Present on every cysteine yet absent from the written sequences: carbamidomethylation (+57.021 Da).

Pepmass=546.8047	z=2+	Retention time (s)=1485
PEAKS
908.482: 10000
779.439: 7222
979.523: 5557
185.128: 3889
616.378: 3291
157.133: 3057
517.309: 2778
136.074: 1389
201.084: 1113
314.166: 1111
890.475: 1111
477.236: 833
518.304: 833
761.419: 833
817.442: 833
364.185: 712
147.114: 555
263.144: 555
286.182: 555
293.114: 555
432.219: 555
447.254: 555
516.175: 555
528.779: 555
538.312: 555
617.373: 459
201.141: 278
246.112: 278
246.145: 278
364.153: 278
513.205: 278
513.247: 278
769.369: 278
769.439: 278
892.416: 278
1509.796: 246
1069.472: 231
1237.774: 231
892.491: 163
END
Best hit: IAEYVTQLR
Chance of being right: 0.99
Alternatives: none
PTMs: none | Chemical formula: C49H81N13O15 | Calculated monoisotopic mass: 1091.5975 Da | Mass error: -2.4 ppm | Backbone bonds with an ion: 5 of 8 | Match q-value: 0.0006 | Organism: Cicer arietinum | Observed mass: 1091.595 Da
Labelled peaks: immonium Y at 136.074 | a2 at 157.133 | b2 at 185.128 | internal-EY at 293.114 | internal-AEY at 364.153 | internal-YVT at 364.185 | b4 at 477.236 | y4 at 517.309 | y5 at 616.378 | y6 at 779.439 | y7-H2O at 890.475 | y7 at 908.482 | y8 at 979.523

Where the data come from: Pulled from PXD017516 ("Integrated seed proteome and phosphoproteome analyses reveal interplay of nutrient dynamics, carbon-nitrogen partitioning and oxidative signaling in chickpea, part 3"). Organism: Cicer arietinum. Protease used: trypsin. Instrument | TripleTOF 6600.